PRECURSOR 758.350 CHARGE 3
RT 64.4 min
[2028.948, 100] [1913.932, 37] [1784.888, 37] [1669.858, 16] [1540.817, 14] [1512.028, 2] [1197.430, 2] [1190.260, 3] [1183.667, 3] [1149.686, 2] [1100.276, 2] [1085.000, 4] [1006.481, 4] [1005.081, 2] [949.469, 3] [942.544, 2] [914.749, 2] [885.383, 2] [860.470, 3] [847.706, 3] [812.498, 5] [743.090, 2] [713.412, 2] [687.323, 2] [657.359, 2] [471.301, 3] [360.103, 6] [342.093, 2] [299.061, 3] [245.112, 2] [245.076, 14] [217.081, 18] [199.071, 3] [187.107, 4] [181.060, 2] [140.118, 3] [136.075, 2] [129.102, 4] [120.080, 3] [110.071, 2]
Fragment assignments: 187.11 -> y2; 471.30 -> y4; 812.50 -> y7; 1183.67 -> y10; 1540.82 -> y13; 1669.86 -> y14; 1784.89 -> y15; 1913.93 -> y16; 2028.95 -> y17; 245.08 -> b2; 360.10 -> b3; 342.09 -> b3-H2O; 217.08 -> a2
ID: DEDEDEDLEELEVLERKPA [secure]
PTMs: none
Calculated mass: 2272.0230 Da
Explained intensity: 78%
Bond coverage: 9 of 18
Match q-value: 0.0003
Residues the ladder does not order: D1-E2, D7-E9, E10-E12, V13-E15, R16-K17, P18-A19

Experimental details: Sample source (organism): Bos taurus. Cell lysis, BoLA-I depletion then BoLA-DR immunoaffinity capture (ILA-21), acid elution, RP-HPLC fractionation with odd/even pooling; nanoLC-MS/MS on PepMap C18, HCD top20 on Orbitrap Fusion Lumos or Q Exactive HF-X. Digestion protocol: none (no protease).